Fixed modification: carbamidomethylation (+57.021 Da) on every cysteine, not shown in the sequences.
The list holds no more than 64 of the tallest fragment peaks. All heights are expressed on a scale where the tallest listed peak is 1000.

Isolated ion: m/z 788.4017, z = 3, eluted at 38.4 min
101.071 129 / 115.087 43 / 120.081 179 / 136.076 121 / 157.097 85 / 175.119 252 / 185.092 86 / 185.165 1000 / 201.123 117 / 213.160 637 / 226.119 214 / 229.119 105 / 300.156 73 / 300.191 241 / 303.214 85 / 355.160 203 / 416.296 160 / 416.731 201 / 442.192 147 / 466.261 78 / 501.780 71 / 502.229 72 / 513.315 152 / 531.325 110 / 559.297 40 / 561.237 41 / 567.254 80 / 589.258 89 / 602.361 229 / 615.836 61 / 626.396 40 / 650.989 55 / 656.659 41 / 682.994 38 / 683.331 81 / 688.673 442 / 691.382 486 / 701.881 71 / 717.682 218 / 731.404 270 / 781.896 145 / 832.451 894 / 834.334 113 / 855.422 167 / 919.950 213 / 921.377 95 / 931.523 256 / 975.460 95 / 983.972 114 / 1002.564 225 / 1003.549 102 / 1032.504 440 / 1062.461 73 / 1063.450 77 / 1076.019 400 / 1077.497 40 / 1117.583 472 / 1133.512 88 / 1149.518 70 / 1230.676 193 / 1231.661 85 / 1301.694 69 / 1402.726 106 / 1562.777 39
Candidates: {"VISPQEFCTAIDAVTEADIKR": "secure, 99%"}
Mods: only the fixed ones; Calculated mass: 2362.1839 Da; Intensity explained: 84%; Bonds covered: 19 of 20; Protein: Mitochondrial-processing peptidase alpha subunit, putative (BN1205_046660, B9PUJ6); Position in protein: 505-525; Organism: Toxoplasma gondii; Neutral mass: 2362.183 Da
Ions assigned:
175.119 y1
303.214 y2
416.296 y3
531.325 y4
602.361 y5
731.404 y6
832.451 y7
416.731 y7^2+
931.523 y8
466.261 y8^2+
1002.564 y9
501.780 y9^2+
1117.583 y10
559.297 y10^2+
1230.676 y11
615.836 y11^2+
1301.694 y12
701.881 y13^2+
1562.777 y14
781.896 y14^2+
855.422 y15^2+
919.950 y16^2+
983.972 y17^2+
1032.504 y18^2+
688.673 y18^3+
1076.019 y19^2+
717.682 y19^3+
213.160 b2
300.191 b3
1133.512 b10
513.315 y4-H2O
975.460 y17-NH3^2+
185.165 a2
157.097 int(SP-CO)
185.092 int(SP)
201.123 int(IS)
226.119 int(PQ)
229.119 int(ID)
300.156 int(AID)
355.160 int(PQE)
442.192 int(SPQE)
502.229 int(PQEF)
101.071 immonium Q
120.081 immonium F

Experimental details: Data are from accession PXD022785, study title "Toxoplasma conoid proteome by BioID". This sample is of Toxoplasma gondii RH origin. The study sought to identify conoid-associated proteins in Toxoplasma gondii tachyzoites by proximity biotinylation (BioID). Three apical bait proteins (SAS6L, RNG2, MORN3) were fused to the biotin ligase BirA*, and streptavidin-enriched proteins were compared with those from the untagged parental line by label-free spectral counting. Sample conditions: strain: RH Δku80 TATi; material: tachyzoites; treatment: biotin; dose: 150 µM; time: 24 h; medium: ED1 medium in human foreskin fibroblasts; extract: streptavidin pulldown. The proteins underwent trypsin digestion. Acquisition instrument: Q Exactive.